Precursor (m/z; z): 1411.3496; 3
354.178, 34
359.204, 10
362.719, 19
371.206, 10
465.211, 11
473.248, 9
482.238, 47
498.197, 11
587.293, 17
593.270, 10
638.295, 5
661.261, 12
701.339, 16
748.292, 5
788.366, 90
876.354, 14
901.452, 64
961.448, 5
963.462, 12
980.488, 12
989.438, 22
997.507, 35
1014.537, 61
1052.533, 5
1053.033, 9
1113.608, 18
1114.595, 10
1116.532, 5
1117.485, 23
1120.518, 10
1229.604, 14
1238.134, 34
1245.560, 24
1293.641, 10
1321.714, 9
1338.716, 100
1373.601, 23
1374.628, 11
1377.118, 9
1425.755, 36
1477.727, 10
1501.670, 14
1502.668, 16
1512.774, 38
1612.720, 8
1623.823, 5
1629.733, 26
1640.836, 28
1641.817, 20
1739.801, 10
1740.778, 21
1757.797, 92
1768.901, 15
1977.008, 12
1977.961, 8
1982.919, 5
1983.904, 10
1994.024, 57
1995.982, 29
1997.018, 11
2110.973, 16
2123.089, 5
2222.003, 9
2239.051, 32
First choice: HGSTN[Deamidated]YSQLQQQQQQPQQQPQQQSSPQVIISNNNSPR
Probability: 0.90
Modified residues: deamidation on N5
Calculated mass: 4231.0027 Da
Mass error: +5.7 ppm
Bonds covered: 27 of 36
From protein: PH domain-containing protein DDB_G0275795 (DDB_G0275795, Q1ZXL0)
Location: 423-459
Protein's organism: Dictyostelium discoideum
Stretches of unproven order: H1-N5, P16-Q17, P20-Q21, P26-Q27, S35-R37
Explained peaks: y12 = 1338.716 | b15 = 1757.797 | y7 = 788.366 | y8 = 901.452 | y9 = 1014.537 | y18 = 1994.024 | internal-QQQP = 482.238 | y14 = 1512.774 | y13 = 1425.755 | y18 2+ = 997.507 | internal-QQP = 354.178 | y22 2+ = 1238.134 | b19 = 2239.051 | y15 = 1640.836 | b14 = 1629.733 | b11 = 1245.560 | b12 = 1373.601 | b10 = 1117.485 | b9 = 989.438 | b15-NH3 = 1740.778 | y10 = 1113.608 | y5 = 587.293 | y6 = 701.339 | b13 iso1 = 1502.668 | b18 = 2110.973 | y16 = 1768.901 | b8 = 876.354 | b13 = 1501.670 | y22-NH3 2+ = 1229.604 | b6 = 661.261 | y18-NH3 = 1977.008 | b5 = 498.197 | y3 = 359.204 | b15-H2O = 1739.801 | y23-NH3 2+ = 1293.641 | b19-NH3 = 2222.003 | y4 = 473.248 | y19-NH3 2+ = 1053.033 | b14-NH3 = 1612.720 | a9 = 961.448 | y15-NH3 = 1623.823 | y19-H2O 2+ = 1052.533 | b7 = 748.292 | b17 = 1982.919

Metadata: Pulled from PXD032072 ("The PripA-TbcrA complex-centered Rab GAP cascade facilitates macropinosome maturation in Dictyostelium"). The sample comes from Dictyostelium discoideum. Proteins were proteolysed with trypsin. Instrument: Q Exactive, HCD.